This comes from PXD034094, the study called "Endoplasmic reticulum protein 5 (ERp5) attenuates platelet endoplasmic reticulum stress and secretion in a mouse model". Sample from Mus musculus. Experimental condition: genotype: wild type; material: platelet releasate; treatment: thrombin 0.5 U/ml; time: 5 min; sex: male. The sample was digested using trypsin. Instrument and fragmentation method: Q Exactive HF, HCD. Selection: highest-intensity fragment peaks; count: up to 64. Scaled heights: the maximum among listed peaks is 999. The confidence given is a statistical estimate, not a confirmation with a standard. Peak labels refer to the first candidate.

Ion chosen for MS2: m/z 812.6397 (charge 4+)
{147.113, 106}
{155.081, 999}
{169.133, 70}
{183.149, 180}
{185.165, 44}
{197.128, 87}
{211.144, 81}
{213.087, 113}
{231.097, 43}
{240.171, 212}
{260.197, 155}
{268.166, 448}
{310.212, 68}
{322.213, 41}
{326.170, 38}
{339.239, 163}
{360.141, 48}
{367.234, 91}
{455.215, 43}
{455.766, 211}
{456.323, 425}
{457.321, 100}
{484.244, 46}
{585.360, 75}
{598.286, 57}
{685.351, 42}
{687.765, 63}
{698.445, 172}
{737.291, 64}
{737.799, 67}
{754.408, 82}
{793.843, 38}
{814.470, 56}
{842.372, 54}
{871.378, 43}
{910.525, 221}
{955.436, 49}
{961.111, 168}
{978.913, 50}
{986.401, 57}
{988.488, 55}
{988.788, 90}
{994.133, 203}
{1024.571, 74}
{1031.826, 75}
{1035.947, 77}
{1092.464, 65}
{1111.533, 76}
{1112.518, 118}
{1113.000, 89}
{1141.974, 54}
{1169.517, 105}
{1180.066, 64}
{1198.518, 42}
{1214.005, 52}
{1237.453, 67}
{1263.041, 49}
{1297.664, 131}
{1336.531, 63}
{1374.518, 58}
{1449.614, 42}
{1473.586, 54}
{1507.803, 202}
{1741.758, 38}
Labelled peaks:
* 147.113 = y1 +K
* 260.197 = y2 +L
* 456.323 = y4 +PV
* 585.360 = y5 +E
* 698.445 = y6 +L
* 910.525 = y8 +PD
* 455.766 = y8²⁺
* 1024.571 = y9 +N
* 1297.664 = y12 +SAD
* 1507.803 = y14 +PI
* 754.408 = y14²⁺
* 1111.533 = y20²⁺
* 1180.066 = y21²⁺ +H
* 961.111 = y25³⁺
* 994.133 = y26³⁺ +V
* 1031.826 = y27³⁺ +I
* 155.081 = b2 +GP
* 268.166 = b3 +I
* 367.234 = b4 +V
* 1169.517 = b21²⁺
* 240.171 = a3
* 339.239 = a4
* 169.133 = int. PV-CO
* 183.149 = int. PI-CO
* 197.128 = int. PV
* 211.144 = int. PI
* 213.087 = int. PD
* 231.097 = int. TE
* 310.212 = int. PIV
* 326.170 = int. PDL
* 360.141 = int. TEE
* 455.215 = int. PDLE
* 484.244 = int. PISAD
* 598.286 = int. PISADN
Assignment: GPIVTEEYHC[Carbamidomethyl]ASC[Carbamidomethyl]VHPISADNPDLEPVLK 99%
Chemical formula: C141H219N37O47S2 | Theoretical neutral mass: 3246.5325 Da | Intensity explained: 75% | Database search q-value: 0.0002 | Organism: Mus musculus